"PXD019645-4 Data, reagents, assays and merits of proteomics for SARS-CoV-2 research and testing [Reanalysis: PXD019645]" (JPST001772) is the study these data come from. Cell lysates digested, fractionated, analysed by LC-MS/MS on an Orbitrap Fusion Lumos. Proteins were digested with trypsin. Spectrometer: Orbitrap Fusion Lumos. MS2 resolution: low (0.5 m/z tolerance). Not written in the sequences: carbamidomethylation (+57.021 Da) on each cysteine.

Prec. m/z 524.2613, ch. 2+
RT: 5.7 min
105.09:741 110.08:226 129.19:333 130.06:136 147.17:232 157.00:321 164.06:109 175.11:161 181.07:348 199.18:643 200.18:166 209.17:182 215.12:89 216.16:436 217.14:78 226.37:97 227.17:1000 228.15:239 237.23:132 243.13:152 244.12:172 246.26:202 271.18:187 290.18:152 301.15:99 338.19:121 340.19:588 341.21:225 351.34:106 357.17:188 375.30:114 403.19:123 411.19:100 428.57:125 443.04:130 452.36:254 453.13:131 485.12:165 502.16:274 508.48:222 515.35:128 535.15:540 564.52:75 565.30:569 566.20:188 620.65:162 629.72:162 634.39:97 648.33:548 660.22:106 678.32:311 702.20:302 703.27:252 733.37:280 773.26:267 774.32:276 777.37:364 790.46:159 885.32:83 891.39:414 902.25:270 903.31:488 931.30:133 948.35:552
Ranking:
1. VGNELCEVK - confident, 99%
Modifications: only the fixed ones | Formula: C43H74N12O16S | Mass error: +1.3 ppm | Matched intensity: 28% | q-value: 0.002 | Neutral mass: 1046.508 Da | Stretches of unproven order: none
Fragment annotation:
105.09:741 [unassigned] 110.08:226 [unassigned] 129.19:333 [a(2) or y(1)-H2O] 130.06:136 [unassigned] 147.17:232 [y(1)] 157.00:321 [b(2)] 164.06:109 [unassigned] 175.11:161 [unassigned] 181.07:348 [unassigned] 199.18:643 [unassigned] 200.18:166 [unassigned] 209.17:182 [unassigned] 215.12:89 [unassigned] 216.16:436 [unassigned] 217.14:78 [unassigned] 226.37:97 [unassigned] 227.17:1000 [unassigned] 228.15:239 [unassigned] 237.23:132 [unassigned] 243.13:152 [a(3)] 244.12:172 [unassigned] 246.26:202 [y(2)] 271.18:187 [b(3)] 290.18:152 [unassigned] 301.15:99 [unassigned] 338.19:121 [unassigned] 340.19:588 [unassigned] 341.21:225 [unassigned] 351.34:106 [unassigned] 357.17:188 [y(3)-H2O] 375.30:114 [y(3)] 403.19:123 [unassigned] 411.19:100 [unassigned] 428.57:125 [unassigned] 443.04:130 [unassigned] 452.36:254 [unassigned] 453.13:131 [unassigned] 485.12:165 [unassigned] 502.16:274 [unassigned] 508.48:222 [unassigned] 515.35:128 [prec-H2O++] 535.15:540 [y(4)] 564.52:75 [unassigned] 565.30:569 [unassigned] 566.20:188 [unassigned] 620.65:162 [unassigned] 629.72:162 [unassigned] 634.39:97 [unassigned] 648.33:548 [y(5)] 660.22:106 [unassigned] 678.32:311 [unassigned] 702.20:302 [unassigned] 703.27:252 [unassigned] 733.37:280 [unassigned] 773.26:267 [unassigned] 774.32:276 [a(7)] 777.37:364 [y(6)] 790.46:159 [unassigned] 885.32:83 [unassigned] 891.39:414 [y(7)] 902.25:270 [unassigned] 903.31:488 [unassigned] 931.30:133 [unassigned] 948.35:552 [y(8)]